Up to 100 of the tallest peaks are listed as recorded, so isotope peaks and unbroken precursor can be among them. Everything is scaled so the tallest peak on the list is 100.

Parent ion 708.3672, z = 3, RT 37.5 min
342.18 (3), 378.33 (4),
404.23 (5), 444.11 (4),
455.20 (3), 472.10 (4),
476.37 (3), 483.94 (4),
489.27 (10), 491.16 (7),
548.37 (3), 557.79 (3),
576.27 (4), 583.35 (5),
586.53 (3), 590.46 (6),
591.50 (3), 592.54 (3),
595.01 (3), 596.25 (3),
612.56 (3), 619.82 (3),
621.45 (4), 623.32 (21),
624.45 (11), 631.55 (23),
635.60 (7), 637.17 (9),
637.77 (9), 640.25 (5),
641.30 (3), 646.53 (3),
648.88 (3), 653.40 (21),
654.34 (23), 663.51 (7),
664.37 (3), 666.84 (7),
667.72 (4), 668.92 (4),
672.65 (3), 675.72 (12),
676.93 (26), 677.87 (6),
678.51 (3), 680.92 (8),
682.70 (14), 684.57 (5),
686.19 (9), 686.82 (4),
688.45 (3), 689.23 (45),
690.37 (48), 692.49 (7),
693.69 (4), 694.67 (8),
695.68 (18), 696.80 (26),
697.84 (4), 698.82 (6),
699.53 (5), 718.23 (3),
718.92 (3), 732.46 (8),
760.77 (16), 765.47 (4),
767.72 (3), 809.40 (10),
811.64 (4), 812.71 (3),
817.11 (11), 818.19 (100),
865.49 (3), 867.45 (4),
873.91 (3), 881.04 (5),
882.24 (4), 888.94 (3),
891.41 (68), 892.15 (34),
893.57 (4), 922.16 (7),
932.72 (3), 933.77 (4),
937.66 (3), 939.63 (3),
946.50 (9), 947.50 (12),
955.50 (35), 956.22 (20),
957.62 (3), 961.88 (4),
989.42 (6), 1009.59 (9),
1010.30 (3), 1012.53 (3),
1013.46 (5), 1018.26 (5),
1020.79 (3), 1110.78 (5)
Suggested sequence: VNQFN(deam)GRPVTSGFQVSGSIK (confidence 85%)
Mods: deamidation on N5; Theoretical neutral mass: 2122.0807 Da; Precursor error: -0.4 ppm; Matched intensity: 33%
Annotated peaks:
- b3, 342.18
- y4, 404.23
- b4, 489.27
- y6, 590.46
- y6+i, 591.50
- y13²⁺, 654.34
- y19³⁺, 675.72
- y15²⁺, 760.77
- b15²⁺, 817.11
- y16²⁺, 818.19
- y8, 865.49
- y17²⁺, 891.41
- y18-H2O²⁺, 946.50
- y18²⁺, 955.50
- y10, 1009.59
- b9, 1013.46

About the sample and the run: The analysed material came from Verticillium longisporum. The proteins were cleaved with trypsin. Instrument: LTQ Orbitrap Velos, CID. Fragment tolerance: 0.5 m/z.